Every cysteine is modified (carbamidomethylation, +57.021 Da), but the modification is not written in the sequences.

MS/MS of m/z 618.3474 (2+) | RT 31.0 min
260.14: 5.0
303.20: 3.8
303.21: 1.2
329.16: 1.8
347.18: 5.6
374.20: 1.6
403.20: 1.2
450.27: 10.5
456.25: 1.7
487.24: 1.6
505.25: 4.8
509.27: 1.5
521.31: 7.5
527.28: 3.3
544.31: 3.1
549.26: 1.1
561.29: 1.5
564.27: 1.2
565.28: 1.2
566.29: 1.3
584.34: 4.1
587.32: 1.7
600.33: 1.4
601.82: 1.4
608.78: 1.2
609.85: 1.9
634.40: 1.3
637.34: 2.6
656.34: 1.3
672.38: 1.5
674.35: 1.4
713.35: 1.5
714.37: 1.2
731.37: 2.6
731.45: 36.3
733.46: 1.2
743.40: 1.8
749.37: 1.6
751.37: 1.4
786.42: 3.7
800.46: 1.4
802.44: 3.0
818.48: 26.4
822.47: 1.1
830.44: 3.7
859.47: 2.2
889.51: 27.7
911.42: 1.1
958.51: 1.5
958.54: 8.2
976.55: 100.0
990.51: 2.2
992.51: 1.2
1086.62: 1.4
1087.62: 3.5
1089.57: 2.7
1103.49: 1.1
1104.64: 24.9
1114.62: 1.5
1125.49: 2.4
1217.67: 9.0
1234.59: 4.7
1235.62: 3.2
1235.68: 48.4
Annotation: 303.20 y(3) +GVK, 450.27 y(4) +F, 521.31 y(5) +A, 634.40 y(6) +I, 731.45 y(7) +P, 818.48 y(8) +S, 889.51 y(9) +A, 976.55 y(10) +S, 1104.64 y(11) +K, 260.14 b(2) +MK, 347.18 b(3) +S, 505.25 b(5) +AS, 786.42 b(8) +PIA, 990.51 b(10) +FG, 1089.57 b(11) +V, 958.54 y(10)-H2O, 1087.62 y(11)-NH3, 544.31 y(11)-NH3++, 329.16 b(3)-H2O, 487.24 b(5)-H2O, 1235.68 precursor, 374.20 int. KSAS
Likeliest peptide: MKSASPIAFGVK
Reliability: almost certain, 99%
Modified residues: none; Theoretical neutral mass: 1234.6744 Da; Precursor mass error: +4.7 ppm; Bonds covered: 11 of 11

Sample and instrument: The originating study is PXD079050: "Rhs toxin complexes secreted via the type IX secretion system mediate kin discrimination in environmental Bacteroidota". The sample was taken from Chryseobacterium nematophagum. The study asks how Rhs toxin complexes (RtnA, RtnB, RtnC) of Chryseobacterium nematophagum are secreted and whether secretion depends on the type IX secretion system. Culture supernatant proteins (secretomes) from wild type and a T9SS mutant were compared by label-free proteomics, three replicates each. Sample details: material: culture supernatant (secreted proteins); genotype: wild type; time: overnight culture; extract: TCA precipitation. Protease: trypsin. Measured on timsTOF HT.